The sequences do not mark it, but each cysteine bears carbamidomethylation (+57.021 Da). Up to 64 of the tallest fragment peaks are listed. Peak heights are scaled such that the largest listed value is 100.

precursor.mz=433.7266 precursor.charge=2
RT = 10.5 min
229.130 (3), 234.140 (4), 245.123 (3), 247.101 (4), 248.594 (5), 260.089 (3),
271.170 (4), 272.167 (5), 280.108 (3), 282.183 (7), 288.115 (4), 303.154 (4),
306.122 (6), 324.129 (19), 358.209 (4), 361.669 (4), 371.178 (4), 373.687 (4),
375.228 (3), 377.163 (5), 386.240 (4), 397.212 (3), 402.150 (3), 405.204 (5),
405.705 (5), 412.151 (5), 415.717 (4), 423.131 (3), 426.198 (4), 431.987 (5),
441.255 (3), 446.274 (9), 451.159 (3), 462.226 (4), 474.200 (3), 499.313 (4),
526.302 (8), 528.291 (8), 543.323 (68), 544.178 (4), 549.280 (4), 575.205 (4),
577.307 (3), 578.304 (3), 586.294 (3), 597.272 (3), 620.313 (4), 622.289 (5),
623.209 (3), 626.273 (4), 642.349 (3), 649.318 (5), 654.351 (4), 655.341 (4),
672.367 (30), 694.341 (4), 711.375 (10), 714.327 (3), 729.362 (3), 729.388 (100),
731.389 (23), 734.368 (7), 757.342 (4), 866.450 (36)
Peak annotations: 375.23 = y3+ +LSR | 446.27 = y4+ +A | 543.32 = y5+ +P | 272.17 = y5++ | 672.37 = y6+ +E | 729.39 = y7+ +G | 324.13 = b3+ +HGE | 303.15 = b6++ +PAL | 245.12 = y2-NH3+ | 358.21 = y3-NH3+ | 526.30 = y5-NH3+ | 654.35 = y6-H2O+ | 655.34 = y6-NH3+ | 711.38 = y7-H2O+ | 306.12 = b3-H2O+ | 866.45 = p+ | 282.18 = int(PAL)
Peptide call: HGEPALSR, 99%
Molecular formula: C36H59N13O12 | Precursor mass error: -2.3 ppm | Bond coverage: 6 of 7

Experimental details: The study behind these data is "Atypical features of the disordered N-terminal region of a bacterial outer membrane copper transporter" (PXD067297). This one is from Caulobacter vibrioides NA1000. Sample details: strain: NA1000; medium: PYE. The digestion used trypsin. What were the spectra measured on? timsTOF Pro.